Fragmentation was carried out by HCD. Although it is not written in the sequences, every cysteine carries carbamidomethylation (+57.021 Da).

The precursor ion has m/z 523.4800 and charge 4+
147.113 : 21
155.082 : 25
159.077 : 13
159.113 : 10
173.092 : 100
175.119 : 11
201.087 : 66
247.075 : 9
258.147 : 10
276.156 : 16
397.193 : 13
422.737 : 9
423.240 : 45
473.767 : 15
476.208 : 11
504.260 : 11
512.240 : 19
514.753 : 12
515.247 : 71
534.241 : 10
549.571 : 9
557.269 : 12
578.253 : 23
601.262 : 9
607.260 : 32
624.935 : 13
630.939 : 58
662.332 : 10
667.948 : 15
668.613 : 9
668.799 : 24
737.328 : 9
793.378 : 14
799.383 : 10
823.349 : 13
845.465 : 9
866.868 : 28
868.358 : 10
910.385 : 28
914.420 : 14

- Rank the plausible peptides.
  * AEASSGDHPTDTEMKEEQ(deam)K, secure, 99%

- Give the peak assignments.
  y1 (147.113) | y2 (276.156) | y4 (534.241) | y5 (662.332) | y6 (793.378) | y6(2+) (397.193) | y8(2+) (512.240) | y11(2+) (668.799) | y12(2+) (737.328) | y14(2+) (823.349) | y15(2+) (866.868) | y15(3+) (578.253) | y16(2+) (910.385) | y16(3+) (607.260) | y17(3+) (630.939) | b2 (201.087) | y2-18 (258.147) | a2 (173.092) | AS internal (159.077)

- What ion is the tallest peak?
  At m/z 173.092 the ion is a2, which denotes the first 2 residues (AE), charge 1+, minus CO.

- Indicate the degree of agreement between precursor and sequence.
  m/z calculated: 523.4759. Resulting error: +7.8 ppm.

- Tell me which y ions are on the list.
  y1, y2, y4, y5, y6, y8, y11, y12, y14, y15, y16 and y17.

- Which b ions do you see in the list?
  b2.